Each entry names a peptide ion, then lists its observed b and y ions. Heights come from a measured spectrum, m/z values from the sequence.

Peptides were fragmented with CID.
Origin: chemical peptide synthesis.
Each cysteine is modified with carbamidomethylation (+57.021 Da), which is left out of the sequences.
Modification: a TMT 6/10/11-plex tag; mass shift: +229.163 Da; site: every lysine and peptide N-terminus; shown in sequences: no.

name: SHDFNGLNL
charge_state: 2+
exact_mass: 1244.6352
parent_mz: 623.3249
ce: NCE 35
mass: [246.145, 359.229, 416.250, 444.214, 454.261, 500.756, 530.293, 557.778, 569.288, 677.362, 716.357, 830.399, 887.421, 1000.505]
int: [3, 2, 5, 29, 1, 18, 1, 100, 5, 1, 4, 4, 3, 12]
annotation: ["y2", "y3", "y4", "b6^2+", "b2", "b7^2+", "y5", "b8^2+", "b3", "y6", "b4", "b5", "b6", "b7"]

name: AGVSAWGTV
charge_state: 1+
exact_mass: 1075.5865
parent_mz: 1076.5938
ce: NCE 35
mass: [301.207, 358.229, 457.297, 462.235, 533.272, 544.329, 615.366, 776.394, 801.446, 858.467, 959.515]
int: [1, 6, 12, 3, 1, 16, 31, 3, 28, 34, 100]
annotation: ["b1", "b2", "b3", "y4", "y5", "b4", "b5", "y8", "b6", "b7", "b8"]

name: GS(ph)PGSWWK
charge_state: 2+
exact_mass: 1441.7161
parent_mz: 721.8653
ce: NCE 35
mass: [287.192, 376.276, 454.190, 495.274, 551.243, 562.355, 608.264, 695.296, 748.434, 835.466, 881.376, 892.488, 989.541, 1067.455, 1156.539]
int: [7, 32, 29, 2, 3, 12, 8, 87, 7, 7, 1, 2, 100, 6, 2]
annotation: ["b1", "y1", "b2", "y6^2+", "b3", "y2", "b4", "b5", "y3", "y4", "b6", "y5", "y6", "b7", "y7"]

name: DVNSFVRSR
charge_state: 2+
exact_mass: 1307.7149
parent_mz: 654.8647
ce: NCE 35
mass: [262.151, 345.197, 444.266, 482.770, 524.293, 558.308, 567.809, 751.421, 792.409, 865.464, 891.477, 964.532, 1047.578, 1134.610]
int: [4, 35, 4, 100, 12, 8, 24, 6, 6, 4, 6, 35, 6, 8]
annotation: ["y2", "b1", "b2", "y8^2+", "b7^2+", "b3", "b8^2+", "y6", "b5", "y7", "b6", "y8", "b7", "b8"]

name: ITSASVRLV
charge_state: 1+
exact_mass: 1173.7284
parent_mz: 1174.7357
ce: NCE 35
mass: [343.254, 387.271, 444.302, 486.340, 531.334, 573.372, 602.371, 644.409, 689.403, 731.441, 788.472, 832.489, 944.573, 1057.657]
int: [6, 2, 9, 4, 16, 6, 28, 8, 48, 12, 36, 7, 100, 45]
annotation: ["b1", "y3", "b2", "y4", "b3", "y5", "b4", "y6", "b5", "y7", "b6", "y8", "b7", "b8"]

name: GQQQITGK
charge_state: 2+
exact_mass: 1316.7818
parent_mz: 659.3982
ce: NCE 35
mass: [287.192, 324.218, 376.276, 388.247, 415.250, 433.297, 516.306, 534.345, 543.309, 647.429, 671.367, 775.488, 784.451, 885.499, 903.546, 942.521, 1031.605]
int: [13, 1, 28, 5, 30, 56, 8, 100, 41, 47, 64, 32, 58, 35, 25, 14, 8]
annotation: ["b1", "y4^2+", "y1", "y5^2+", "b2", "y2", "y7^2+", "y3", "b3", "y4", "b4", "y5", "b5", "b6", "y6", "b7", "y7"]

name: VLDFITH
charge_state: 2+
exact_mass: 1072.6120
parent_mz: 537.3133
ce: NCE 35
mass: [156.077, 257.124, 329.239, 370.208, 442.323, 517.277, 557.350, 632.304, 704.418, 745.388, 817.502, 918.550]
int: [17, 31, 3, 3, 3, 36, 58, 2, 29, 3, 84, 100]
annotation: ["y1", "y2", "b1", "y3", "b2", "y4", "b3", "y5", "b4", "y6", "b5", "b6"]

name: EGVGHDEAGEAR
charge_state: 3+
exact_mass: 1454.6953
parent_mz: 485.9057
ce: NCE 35
mass: [175.119, 246.156, 316.654, 355.195, 359.213, 374.167, 375.199, 412.709, 416.234, 432.220, 442.696, 471.207, 477.230, 503.257, 512.748, 515.303, 520.741, 541.259, 549.252, 572.324, 605.781, 632.300, 641.299, 709.383, 747.327, 824.410]
int: [6, 55, 2, 32, 5, 3, 2, 72, 8, 30, 15, 20, 44, 40, 49, 19, 1, 24, 5, 58, 100, 47, 9, 7, 54, 2]
annotation: ["y1", "y2", "y6^2+", "b5^2+", "b1", "y7^2+", "y3", "b6^2+", "b2", "y4", "y8^2+", "y9^2+", "b7^2+", "y5", "b8^2+", "b3", "y10^2+", "b9^2+", "y11^2+", "b4", "b10^2+", "y6", "b11^2+", "b5", "y7", "b6"]

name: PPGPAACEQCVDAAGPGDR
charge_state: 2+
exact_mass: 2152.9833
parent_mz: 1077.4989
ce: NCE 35
mass: [444.220, 481.297, 501.242, 572.279, 573.254, 643.316, 649.387, 720.424, 758.343, 857.411, 880.455, 914.391, 1009.497, 1017.442, 1137.556, 1145.500, 1274.543, 1297.587, 1396.655, 1434.574, 1505.611, 1511.682, 1576.648, 1582.719, 1653.756, 1673.701, 1710.778, 1730.722, 1827.775, 1979.879]
int: [4, 4, 6, 4, 1, 100, 6, 10, 5, 2, 3, 3, 17, 5, 7, 6, 2, 5, 7, 7, 5, 86, 1, 7, 17, 7, 7, 6, 20, 15]
annotation: ["y4", "b3", "y5", "y6", "y11^2+", "y7", "b5", "b6", "y8", "y9", "b7", "y18^2+", "b8", "y10", "b9", "y11", "y12", "b10", "b11", "y13", "y14", "b12", "y15", "b13", "b14", "y16", "b15", "y17", "y18", "b18"]

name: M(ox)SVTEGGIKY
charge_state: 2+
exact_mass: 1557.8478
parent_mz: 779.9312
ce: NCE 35
mass: [539.339, 689.394, 766.466, 907.439, 996.556, 1182.657]
int: [20, 100, 60, 40, 40, 20]
annotation: ["y2", "b9^2+", "y5", "b7", "y7", "y9"]

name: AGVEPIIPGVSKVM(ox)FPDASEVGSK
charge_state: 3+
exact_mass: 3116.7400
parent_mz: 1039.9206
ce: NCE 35
mass: [358.229, 457.297, 520.329, 586.340, 619.398, 796.477, 804.000, 835.472, 853.534, 906.509, 909.561, 927.052, 978.529, 1000.586, 1105.101, 1106.626, 1118.589, 1161.643, 1162.703, 1218.185, 1249.735, 1265.657, 1266.711, 1299.716, 1331.232, 1412.693]
int: [8, 17, 17, 67, 17, 25, 25, 8, 25, 67, 67, 17, 8, 25, 92, 33, 50, 17, 8, 8, 8, 25, 100, 25, 17, 25]
annotation: ["b2", "b3", "y3", "b4", "y4", "b6", "b12^2+", "y6", "b13^2+", "y7", "b7", "b14^2+", "y14^2+", "b15^2+", "y17^2+", "b17^2+", "y9", "y18^2+", "b10", "y19^2+", "b11", "y10", "y20^2+", "b21^2+", "y21^2+", "y11"]

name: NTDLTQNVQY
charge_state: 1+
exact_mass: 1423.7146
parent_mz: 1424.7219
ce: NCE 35
mass: [445.261, 560.288, 673.372, 774.419, 865.441, 902.478, 1016.521, 1081.516, 1115.589, 1243.648]
int: [1, 38, 15, 18, 1, 28, 68, 1, 95, 100]
annotation: ["b2", "b3", "b4", "b5", "y7", "b6", "b7", "y9", "b8", "b9"]

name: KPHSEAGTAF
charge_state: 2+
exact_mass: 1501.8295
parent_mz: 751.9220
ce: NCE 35
mass: [395.193, 410.185, 458.712, 466.230, 519.311, 554.829, 583.340, 587.428, 595.272, 633.864, 669.383, 682.304, 684.481, 819.363, 821.540, 908.572, 916.416, 1037.614, 1108.651, 1165.673]
int: [2, 3, 5, 2, 41, 31, 35, 100, 9, 55, 85, 5, 4, 2, 9, 2, 29, 5, 2, 1]
annotation: ["y4", "y8^2+", "y9^2+", "y5", "b5^2+", "b6^2+", "b7^2+", "b1", "y6", "b8^2+", "b9^2+", "y7", "b2", "y8", "b3", "b4", "y9", "b5", "b6", "b7"]

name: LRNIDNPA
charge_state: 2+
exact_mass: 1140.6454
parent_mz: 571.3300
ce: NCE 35
mass: [187.108, 301.151, 343.254, 363.745, 421.258, 478.280, 499.355, 526.806, 726.482, 799.406, 841.509, 955.552]
int: [5, 2, 1, 1, 100, 22, 2, 8, 1, 1, 9, 9]
annotation: ["y2", "y3", "b1", "b4^2+", "b5^2+", "b6^2+", "b2", "b7^2+", "b4", "y7", "b5", "b6"]